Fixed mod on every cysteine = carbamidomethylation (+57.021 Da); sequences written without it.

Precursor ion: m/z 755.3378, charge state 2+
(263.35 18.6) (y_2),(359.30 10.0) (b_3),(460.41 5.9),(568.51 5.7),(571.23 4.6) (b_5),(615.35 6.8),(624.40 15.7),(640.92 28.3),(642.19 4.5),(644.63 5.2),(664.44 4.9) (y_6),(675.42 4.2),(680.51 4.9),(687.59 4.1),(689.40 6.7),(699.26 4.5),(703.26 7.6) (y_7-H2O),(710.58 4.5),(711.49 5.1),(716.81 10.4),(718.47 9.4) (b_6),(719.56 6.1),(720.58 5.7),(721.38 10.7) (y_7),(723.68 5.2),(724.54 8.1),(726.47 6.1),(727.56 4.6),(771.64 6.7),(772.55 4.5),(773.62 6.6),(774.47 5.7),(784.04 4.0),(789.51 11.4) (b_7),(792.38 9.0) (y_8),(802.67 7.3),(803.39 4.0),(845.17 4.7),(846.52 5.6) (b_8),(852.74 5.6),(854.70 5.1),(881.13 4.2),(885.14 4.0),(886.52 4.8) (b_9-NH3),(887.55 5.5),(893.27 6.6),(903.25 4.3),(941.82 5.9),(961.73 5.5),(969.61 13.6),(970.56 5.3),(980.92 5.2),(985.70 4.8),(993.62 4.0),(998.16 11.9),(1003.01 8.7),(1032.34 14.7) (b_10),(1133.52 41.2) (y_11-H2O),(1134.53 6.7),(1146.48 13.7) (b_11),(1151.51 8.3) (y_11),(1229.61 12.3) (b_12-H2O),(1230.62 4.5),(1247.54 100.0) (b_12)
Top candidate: NPFPDFAGGENTPF
Estimated confidence: 99%
Alternative assignments: none found
Modified residues: none; Precursor error: +2.5 ppm; Share of listed intensity explained: 48%; Cleavages seen: 8 of 13; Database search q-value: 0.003; From protein: LanC-like protein 3 homolog (CG2061, Q9Y0Y7); Position in protein: 8-21; Organism: Drosophila melanogaster; Neutral mass: 1508.661 Da

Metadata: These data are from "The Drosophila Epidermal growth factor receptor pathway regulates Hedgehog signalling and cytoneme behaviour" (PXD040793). Taxonomy: Drosophila melanogaster. Recorded for this sample: material: whole larvae; genotype: act-Gal4, Gal80ts > UAS-Ihog-RFP; treatment: RFP-Trap pull-down of Ihog-RFP; time: 18 h transgene expression; extract: RFP-Trap immunoprecipitate. Proteolytic enzyme: trypsin. Instrument: LTQ Orbitrap Velos, CID. Low-resolution MS/MS; allow 0.5 m/z on fragment masses.